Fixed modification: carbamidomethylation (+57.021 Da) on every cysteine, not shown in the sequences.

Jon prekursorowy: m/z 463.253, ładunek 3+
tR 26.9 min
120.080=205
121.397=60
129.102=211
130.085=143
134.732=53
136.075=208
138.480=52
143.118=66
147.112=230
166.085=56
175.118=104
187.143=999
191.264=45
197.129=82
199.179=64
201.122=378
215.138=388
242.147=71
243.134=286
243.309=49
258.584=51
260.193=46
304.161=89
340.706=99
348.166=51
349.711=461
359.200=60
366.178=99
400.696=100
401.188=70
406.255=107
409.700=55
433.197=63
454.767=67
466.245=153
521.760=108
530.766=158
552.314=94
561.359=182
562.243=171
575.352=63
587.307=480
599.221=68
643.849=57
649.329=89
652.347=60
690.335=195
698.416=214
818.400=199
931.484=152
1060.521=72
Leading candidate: TLLEIQKEEER 0.99
Mods: none
Chemical formula: C59H102N16O22
Bonds covered: 10 of 10
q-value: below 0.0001
Protein: GYF domain-containing protein gyf-1 (gyf-1, Q09237)
Position in protein: 825-835
Stretches of unproven order: none
Marked peaks:
187.143,a2
587.307,y9++
215.138,b2
243.134,LE internal
698.416,b6
818.400,y6
690.335,y5
562.243,y4
530.766,y8++
466.245,y7++
931.484,y7
521.760,y8-H2O++
175.118,y1
400.696,y6-H2O++
304.161,y2
197.129,b2-H2O
1060.521,y8
242.147,IQ internal
401.188,y6-NH3++
433.197,y3
643.849,y10++
409.700,y6++

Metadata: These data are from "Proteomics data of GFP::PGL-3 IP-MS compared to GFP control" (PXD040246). This sample is of Caenorhabditis elegans origin. Conditions of this sample: material: embryos; treatment: heat stress (26 °C); extract: GFP-Trap immunoprecipitation. Protein digestion was performed with trypsin. Fragment spectra were generated by HCD and measured on Orbitrap Exploris 480.